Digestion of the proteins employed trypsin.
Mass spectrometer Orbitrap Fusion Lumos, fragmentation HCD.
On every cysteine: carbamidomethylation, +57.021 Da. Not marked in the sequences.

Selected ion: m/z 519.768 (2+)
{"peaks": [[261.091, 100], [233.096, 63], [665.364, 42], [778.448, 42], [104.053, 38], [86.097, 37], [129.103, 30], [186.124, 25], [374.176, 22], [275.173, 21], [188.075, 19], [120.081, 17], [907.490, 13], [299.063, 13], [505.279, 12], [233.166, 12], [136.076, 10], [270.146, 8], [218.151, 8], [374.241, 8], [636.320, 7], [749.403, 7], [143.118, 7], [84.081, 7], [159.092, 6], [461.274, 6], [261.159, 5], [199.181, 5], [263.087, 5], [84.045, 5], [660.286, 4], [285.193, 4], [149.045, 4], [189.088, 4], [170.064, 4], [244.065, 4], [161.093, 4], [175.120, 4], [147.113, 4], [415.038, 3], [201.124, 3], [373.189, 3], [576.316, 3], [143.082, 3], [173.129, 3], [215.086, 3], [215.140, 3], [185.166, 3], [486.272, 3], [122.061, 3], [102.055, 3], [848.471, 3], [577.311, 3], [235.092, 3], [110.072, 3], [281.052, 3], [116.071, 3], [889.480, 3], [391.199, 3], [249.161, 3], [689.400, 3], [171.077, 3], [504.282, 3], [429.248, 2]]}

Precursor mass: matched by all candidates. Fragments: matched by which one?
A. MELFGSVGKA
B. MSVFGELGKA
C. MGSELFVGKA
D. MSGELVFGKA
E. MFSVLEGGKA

A.

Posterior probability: 99%
Interpreted peaks:
218.15	y2
275.17	y3
374.24	y4
461.27	y5
665.36	y7
778.45	y8
907.49	y9
261.09	b2
374.18	b3
201.12	y2-NH3
889.48	y9-H2O
233.10	a2
186.12	internal GK
233.17	internal LF-CO
261.16	internal LF
285.19	internal VGK
391.20	internal FGSV
84.05	imm E-H2O
84.08	imm K-NH3
86.10	imm L/I
102.06	imm E
104.05	imm M
120.08	imm F
Likely also present: STVLMPFGGK (2+), giving y1 147.11, b2 189.09, y5 505.28, y6 636.32, y7 749.40, y8 848.47